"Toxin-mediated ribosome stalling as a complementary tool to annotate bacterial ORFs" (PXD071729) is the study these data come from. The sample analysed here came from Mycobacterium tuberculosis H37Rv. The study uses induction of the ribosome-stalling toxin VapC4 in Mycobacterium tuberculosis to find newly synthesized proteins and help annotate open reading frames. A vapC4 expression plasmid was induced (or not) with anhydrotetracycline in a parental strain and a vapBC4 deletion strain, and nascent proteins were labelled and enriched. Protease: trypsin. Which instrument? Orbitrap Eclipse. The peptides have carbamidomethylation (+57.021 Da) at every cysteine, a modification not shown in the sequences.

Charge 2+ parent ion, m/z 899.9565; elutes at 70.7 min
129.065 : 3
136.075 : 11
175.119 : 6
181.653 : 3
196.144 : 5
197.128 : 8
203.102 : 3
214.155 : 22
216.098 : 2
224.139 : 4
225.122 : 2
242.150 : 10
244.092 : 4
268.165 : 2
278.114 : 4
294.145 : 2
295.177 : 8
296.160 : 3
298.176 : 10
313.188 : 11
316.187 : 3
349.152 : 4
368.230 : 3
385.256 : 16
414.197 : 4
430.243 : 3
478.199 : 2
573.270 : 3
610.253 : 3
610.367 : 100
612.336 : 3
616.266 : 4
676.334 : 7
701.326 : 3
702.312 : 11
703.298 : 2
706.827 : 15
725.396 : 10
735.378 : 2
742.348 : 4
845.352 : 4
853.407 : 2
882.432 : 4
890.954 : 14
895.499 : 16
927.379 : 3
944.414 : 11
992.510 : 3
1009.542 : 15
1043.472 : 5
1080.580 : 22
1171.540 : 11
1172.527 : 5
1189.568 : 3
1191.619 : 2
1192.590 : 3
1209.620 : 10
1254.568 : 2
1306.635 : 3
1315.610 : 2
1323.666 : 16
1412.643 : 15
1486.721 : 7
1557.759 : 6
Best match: QIAYNEANGIDPQPLR [99%]
Calculated mass: 1797.9010 Da | Matched intensity: 75% | Bonds covered: 11 of 15 | Source protein: UvrABC system protein B (uvrB, P9WFC7) | Observed mass: 1797.898 Da
Identified fragments: 175.119 -> y1 | 385.256 -> y3 | 610.367 -> y5 | 725.396 -> y6 | 895.499 -> y8 | 1009.542 -> y9 | 1080.580 -> y10 | 1209.620 -> y11 | 1323.666 -> y12 | 1486.721 -> y13 | 1557.759 -> y14 | 242.150 -> b2 | 313.188 -> b3 | 368.230 -> y3-NH3 | 992.510 -> y9-NH3 | 1191.619 -> y11-H2O | 1192.590 -> y11-NH3 | 1306.635 -> y12-NH3 | 224.139 -> b2-H2O | 225.122 -> b2-NH3 | 295.177 -> b3-H2O | 296.160 -> b3-NH3 | 573.270 -> b5-NH3 | 701.326 -> b6-H2O | 702.312 -> b6-NH3 | 944.414 -> b9-NH3 | 1171.540 -> b11-H2O | 1172.527 -> b11-NH3 | 214.155 -> a2 | 890.954 -> precursor-H2O++ | 216.098 -> internal NE-CO | 244.092 -> internal NE | 278.114 -> internal YN | 349.152 -> internal AYN | 136.075 -> imm. Y